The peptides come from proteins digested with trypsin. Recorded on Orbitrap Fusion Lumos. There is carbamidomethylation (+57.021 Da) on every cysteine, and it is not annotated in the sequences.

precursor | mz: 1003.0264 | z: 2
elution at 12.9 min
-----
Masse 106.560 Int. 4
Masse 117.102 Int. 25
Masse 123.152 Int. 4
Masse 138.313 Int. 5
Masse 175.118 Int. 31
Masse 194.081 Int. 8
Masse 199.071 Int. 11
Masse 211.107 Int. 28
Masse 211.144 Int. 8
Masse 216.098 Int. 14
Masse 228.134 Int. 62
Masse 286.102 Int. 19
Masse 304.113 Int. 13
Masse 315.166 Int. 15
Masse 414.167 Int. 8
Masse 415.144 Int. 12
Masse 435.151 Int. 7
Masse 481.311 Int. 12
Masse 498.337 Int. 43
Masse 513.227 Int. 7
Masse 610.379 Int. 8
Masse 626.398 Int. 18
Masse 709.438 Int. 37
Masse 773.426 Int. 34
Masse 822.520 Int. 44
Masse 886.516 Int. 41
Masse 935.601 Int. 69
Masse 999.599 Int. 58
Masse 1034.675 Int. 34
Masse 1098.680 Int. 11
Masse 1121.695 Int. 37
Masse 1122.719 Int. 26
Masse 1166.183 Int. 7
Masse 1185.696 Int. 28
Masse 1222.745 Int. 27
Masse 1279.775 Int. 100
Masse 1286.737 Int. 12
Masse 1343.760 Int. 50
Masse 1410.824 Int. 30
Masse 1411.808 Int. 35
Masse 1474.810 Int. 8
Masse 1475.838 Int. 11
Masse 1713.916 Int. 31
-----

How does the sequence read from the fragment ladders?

For precursor m/z 1003.0264 and charge 2+: neutral mass 2004.038 Da.

y ladder (C-terminus first), start = water + proton (19.018):
y1 175.118: +156.100 = R
y? 498.337: +323.219 = unidentified residues
y? 626.398: +128.061 = Q
y? 773.426: +147.028 = M(+15.99)
y? 886.516: +113.090 = L/I
y? 999.599: +113.083 = L/I
y? 1098.680: +99.081 = V
y? 1185.696: +87.016 = S
y? 1286.737: +101.041 = T
y? 1343.760: +57.023 = G
y? 1474.810: +131.050 = M
The whole peptide (MH+) lies 530.24 above the last y ion, matching unidentified residues

b series read N-terminus first; origin at a proton (1.007):
b2 228.134: +227.127 = possibly A + R, or L/I + N, or Q + V
b3 315.166: +87.032 = S

From b 315.166, y 1474.810 and the neutral mass: 216.08 = possibly D + T, or E + S

Putting the steps together: [227.127 Da]S[216.08 Da]MGTSVLLM[Oxidation]Q[323.219 Da]R. This is not a full sequence. L stands for leucine or isoleucine, which have the same mass.

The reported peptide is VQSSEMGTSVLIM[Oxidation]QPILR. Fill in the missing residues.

VQ weighs 227.127, for the gap of 227.127.
SE weighs 216.075, for the gap of 216.08.
PIL weighs 323.221, for the gap of 323.219.
Whole peptide: calculated 2004.038 Da, measured 2004.038.

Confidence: 99%
What each peak is: 1279.775: y(12)-64; 935.601: y(8)-64; 228.134: b(2); 999.599: y(8); 1343.760: y(12); 822.520: y(7)-64; 498.337: y(4); 886.516: y(7); 1121.695: y(10)-64; 709.438: y(6)-64; 1034.675: y(9)-64; 773.426: y(6); 175.118: y(1); 1713.916: y(16)-64; 211.107: b(2)-17; 1185.696: y(10); 1222.745: y(11)-64; 286.102: internal SSE-18; 626.398: y(5); 315.166: b(3); 216.098: internal QS; 304.113: internal SSE; 481.311: y(4)-17; 1286.737: y(11); 1098.680: y(9); 1474.810: y(13); 211.144: internal PI; 513.227: b(5)-18; 435.151: internal SSEM